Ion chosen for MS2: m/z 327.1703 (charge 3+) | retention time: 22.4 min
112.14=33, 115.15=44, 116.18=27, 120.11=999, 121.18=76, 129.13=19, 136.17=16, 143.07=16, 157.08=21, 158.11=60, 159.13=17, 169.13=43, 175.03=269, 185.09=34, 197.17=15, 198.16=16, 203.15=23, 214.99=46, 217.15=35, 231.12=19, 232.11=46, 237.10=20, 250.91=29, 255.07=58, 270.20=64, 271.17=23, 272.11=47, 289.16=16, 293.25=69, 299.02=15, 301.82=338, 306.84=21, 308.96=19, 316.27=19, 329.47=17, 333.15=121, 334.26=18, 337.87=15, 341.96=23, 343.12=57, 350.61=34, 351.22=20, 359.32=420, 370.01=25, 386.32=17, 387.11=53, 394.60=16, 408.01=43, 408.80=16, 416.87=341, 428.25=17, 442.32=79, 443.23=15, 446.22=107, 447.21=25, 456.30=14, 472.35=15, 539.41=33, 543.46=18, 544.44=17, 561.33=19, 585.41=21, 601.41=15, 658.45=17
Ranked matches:
- FDDRITGR	99%
Modified residues: none; Monoisotopic mass: 978.4883 Da; Matched intensity: 63%; Cleavages seen: 7 of 7; Precursor neutral mass: 978.489 Da
Fragment assignments: 175.03 (y1) | 232.11 (y2) | 333.15 (y3) | 446.22 (y4) | 301.82 (y5^2+) | 359.32 (y6^2+) | 416.87 (y7^2+) | 157.08 (y1-18) | 120.11 (imm. F) | 447.21 (y4 iso1)

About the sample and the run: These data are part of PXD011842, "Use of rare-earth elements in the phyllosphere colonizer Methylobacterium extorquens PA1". The origin of the sample is Methylorubrum extorquens PA1. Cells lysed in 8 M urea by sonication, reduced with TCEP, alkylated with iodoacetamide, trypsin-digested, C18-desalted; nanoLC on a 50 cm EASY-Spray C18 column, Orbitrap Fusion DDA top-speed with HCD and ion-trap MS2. Experimental condition: strain: PA1; material: bacterial cells. Protein digestion was performed with trypsin. Fragmentation: HCD; instrument: Orbitrap Fusion. Fragment m/z values are accurate only to about 0.5.